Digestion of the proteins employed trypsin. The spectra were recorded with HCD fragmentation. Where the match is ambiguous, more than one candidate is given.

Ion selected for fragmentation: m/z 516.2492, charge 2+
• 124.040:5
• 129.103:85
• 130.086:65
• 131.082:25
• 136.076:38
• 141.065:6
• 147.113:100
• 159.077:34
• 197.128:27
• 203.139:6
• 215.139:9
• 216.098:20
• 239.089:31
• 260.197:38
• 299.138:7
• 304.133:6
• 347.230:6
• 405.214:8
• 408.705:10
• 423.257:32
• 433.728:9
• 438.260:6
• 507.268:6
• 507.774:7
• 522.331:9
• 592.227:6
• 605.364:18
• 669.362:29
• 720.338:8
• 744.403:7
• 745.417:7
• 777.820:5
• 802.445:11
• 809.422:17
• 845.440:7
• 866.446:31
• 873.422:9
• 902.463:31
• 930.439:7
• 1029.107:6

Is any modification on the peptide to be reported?
Yes, modified as follows: oxidation on M4 and oxidation on M5.

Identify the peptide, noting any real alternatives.
TGGM[Oxidation]M[Oxidation]VYIK
Conf.: almost certain, 99%

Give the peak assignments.
147.113 -> y1, 260.197 -> y2, 423.257 -> y3, 522.331 -> y4, 669.362 -> y5, 408.705 -> y6 2+, 873.422 -> y7, 930.439 -> y8, 159.077 -> b2, 216.098 -> b3, 129.103 -> y1-H2O, 130.086 -> y1-NH3, 605.364 -> y5-CH4SO, 809.422 -> y7-CH4SO, 866.446 -> y8-CH4SO, 141.065 -> b2-H2O, 299.138 -> b4-CH4SO, 131.082 -> a2, 136.076 -> imm. Y

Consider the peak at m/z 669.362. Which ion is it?
m/z 669.362 is assigned as y5, that is, the last 5 residues (MVYIK), charge 1+.